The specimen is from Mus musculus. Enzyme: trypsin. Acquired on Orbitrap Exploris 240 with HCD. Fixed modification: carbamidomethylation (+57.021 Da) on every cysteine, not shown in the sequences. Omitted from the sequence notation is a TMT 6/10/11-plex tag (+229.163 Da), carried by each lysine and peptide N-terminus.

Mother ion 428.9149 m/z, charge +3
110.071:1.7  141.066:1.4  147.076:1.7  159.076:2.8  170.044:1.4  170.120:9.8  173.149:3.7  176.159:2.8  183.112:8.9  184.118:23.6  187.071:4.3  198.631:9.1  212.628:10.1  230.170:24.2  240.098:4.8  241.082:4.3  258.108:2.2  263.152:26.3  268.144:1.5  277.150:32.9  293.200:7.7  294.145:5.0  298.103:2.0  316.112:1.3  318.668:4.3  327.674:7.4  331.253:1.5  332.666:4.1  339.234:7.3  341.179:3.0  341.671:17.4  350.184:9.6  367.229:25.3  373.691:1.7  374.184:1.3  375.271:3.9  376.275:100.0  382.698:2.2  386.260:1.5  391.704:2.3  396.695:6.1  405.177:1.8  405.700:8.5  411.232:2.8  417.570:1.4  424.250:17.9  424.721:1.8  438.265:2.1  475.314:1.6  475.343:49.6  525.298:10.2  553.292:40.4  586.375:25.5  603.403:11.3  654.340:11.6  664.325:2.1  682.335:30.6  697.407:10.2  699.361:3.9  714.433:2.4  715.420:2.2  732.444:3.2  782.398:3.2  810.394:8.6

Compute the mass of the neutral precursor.
1283.723 Da. Working: subtract the proton mass 1.00728 from the m/z, then multiply by 3.

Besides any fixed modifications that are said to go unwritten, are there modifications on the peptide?
Nope.

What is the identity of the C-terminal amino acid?
K (lysine).

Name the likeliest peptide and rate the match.
HGEEQVK - secure

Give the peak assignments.
110.071: Imm-H, 159.076: internal GE-CO, 184.118: b1²⁺, 187.071: internal GE, 212.628: b2²⁺, 230.170: intact tag, 240.098: internal EQ-H2O, 258.108: internal EQ, 268.144: b3-H2O²⁺, 277.150: b3²⁺, 298.103: internal GEE-H2O, 316.112: internal GEE, 332.666: b4-H2O²⁺, 339.234: a1, 341.671: b4²⁺, 367.229: b1, 376.275: y1, 396.695: b5-H2O²⁺, 405.700: b5²⁺, 424.250: b2, 475.343: y2, 525.298: a3, 553.292: b3, 586.375: y3-NH3, 603.403: y3, 654.340: a4, 664.325: b4-H2O, 682.335: b4, 714.433: y4-H2O, 715.420: y4-NH3, 732.444: y4, 782.398: a5, 810.394: b5

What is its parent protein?
Phosphoglycerate mutase 2 (Pgam2, O70250), residues 107 to 113.

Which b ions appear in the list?
b1, b2, b3, b4 and b5.

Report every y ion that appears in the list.
y1, y2, y3 and y4.